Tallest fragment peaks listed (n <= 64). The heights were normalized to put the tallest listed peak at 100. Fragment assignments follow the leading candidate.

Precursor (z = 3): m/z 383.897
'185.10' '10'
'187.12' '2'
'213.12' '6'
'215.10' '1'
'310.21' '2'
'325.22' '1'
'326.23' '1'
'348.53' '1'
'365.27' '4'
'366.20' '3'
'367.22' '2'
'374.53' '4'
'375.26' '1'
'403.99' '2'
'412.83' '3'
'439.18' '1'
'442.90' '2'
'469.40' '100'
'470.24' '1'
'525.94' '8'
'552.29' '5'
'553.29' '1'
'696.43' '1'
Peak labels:
696.43,y6
412.83,y7++ +Q
469.40,y8++ +L
525.94,y9++ +I
213.12,b2 +VI
374.53,b7++
365.27,b7-H2O++
185.10,a2
Leading candidate: VILQVGHVER
Probability correct: 99%
PTMs: none | Molecular formula: C51H88N16O14 | Matched intensity: 83% | Backbone bonds with an ion: 5 of 9 | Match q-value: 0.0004 | Neutral mass: 1148.669 Da | Residues the ladder does not order: V5-H7, V8-R10

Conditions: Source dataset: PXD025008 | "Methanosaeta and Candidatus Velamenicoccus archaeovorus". Differential ultracentrifugation (10 000 S and 100 S), protein extraction, SDS-PAGE with 10 slices per lane, in-gel trypsin digestion, C18 ZipTip cleanup, Easy-nLC II nano-HPLC with LTQ Orbitrap Velos MS/MS. Sample conditions: run type: fraction series; organism: Methanosaeta and Candidatus Velamenicoccus archaeovorus (enrichment culture); material: cells; medium: methanogenic medium with limonene as carbon source; extract: 10 000 S pellet (10kS cells); fraction: gel slice 01. The digestion used trypsin. Acquisition: CID on LTQ Orbitrap Velos. Expect fragment mass errors of up to 0.5 m/z.